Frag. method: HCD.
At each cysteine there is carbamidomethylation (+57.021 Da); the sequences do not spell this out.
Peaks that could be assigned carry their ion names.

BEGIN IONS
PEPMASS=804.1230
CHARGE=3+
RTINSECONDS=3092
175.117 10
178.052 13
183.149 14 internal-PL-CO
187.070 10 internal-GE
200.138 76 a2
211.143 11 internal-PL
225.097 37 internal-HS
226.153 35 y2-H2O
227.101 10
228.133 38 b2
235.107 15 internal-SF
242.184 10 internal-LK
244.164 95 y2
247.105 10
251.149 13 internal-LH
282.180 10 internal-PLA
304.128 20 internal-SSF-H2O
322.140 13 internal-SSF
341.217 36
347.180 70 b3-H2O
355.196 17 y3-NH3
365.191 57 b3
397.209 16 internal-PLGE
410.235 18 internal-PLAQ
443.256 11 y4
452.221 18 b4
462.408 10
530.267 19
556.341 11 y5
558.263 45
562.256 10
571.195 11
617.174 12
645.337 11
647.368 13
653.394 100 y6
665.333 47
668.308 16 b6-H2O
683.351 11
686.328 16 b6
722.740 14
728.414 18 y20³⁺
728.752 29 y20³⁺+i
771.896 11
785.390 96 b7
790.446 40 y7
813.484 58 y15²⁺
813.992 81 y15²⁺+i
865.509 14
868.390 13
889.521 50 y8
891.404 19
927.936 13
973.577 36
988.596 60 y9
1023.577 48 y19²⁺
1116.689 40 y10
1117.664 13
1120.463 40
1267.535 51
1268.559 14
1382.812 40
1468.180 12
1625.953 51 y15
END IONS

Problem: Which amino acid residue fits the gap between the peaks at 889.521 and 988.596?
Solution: The difference is 99.075, which corresponds to valine (V), residue mass 99.068.

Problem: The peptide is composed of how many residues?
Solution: Number of residues: 22.

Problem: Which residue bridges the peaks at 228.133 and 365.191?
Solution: It works out to 137.058, which fits histidine (H) (residue mass 137.059).

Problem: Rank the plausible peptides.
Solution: NLHSSFVPLGELKVVHPLAQPK
Confidence: 99%
Other contenders: none close